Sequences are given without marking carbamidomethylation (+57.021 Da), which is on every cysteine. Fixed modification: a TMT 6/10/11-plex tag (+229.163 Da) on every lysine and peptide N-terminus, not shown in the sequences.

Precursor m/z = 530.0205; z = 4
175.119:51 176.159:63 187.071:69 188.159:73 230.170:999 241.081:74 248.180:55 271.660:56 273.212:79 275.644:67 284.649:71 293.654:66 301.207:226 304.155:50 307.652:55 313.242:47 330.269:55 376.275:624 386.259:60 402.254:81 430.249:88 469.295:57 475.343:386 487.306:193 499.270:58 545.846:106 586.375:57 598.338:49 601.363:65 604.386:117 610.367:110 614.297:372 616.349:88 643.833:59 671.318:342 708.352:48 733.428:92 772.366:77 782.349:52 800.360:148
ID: AES(+79.97)DGEEKEEVK
Match confidence: 0.99
Modified residues: phosphorylation on S3 | Elemental formula: C78[13C]12H149N17[15N]3O35P | Bond coverage: 8 of 11 | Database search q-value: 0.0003 | Protein: Small subunit processome component 20 homolog (UTP20, O75691) | Observed mass: 2116.053 Da | Order not shown by the fragments: S3-E6
What each peak is: [(376.275, "y1"), (475.343, "y2"), (604.386, "y3"), (733.428, "y4"), (545.846, "y5 2+"), (610.367, "y6 2+"), (301.207, "b1"), (430.249, "b2"), (586.375, "y3-H2O"), (601.363, "y6-H2O 2+"), (499.270, "b3-H3PO4"), (614.297, "b4-H3PO4"), (671.318, "b5-H3PO4"), (800.360, "b6-H3PO4"), (643.833, "b8-H3PO4 2+"), (708.352, "b9-H3PO4 2+"), (273.212, "a1"), (402.254, "a2"), (187.071, "internal GE"), (469.295, "internal EK-H2O"), (487.306, "internal EK"), (598.338, "internal EEK-H2O"), (616.349, "internal EEK"), (230.170, "intact tag")]

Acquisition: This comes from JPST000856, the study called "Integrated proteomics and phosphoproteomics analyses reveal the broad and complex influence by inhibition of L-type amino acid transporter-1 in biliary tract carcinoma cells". In terms of species, the sample is from Homo sapiens. The sample: strain: KKU-213; material: biliary tract cancer cells; extract: IMAC phosphopeptide enrichment. Proteins were digested with trypsin. Instrument for these spectra: Q Exactive.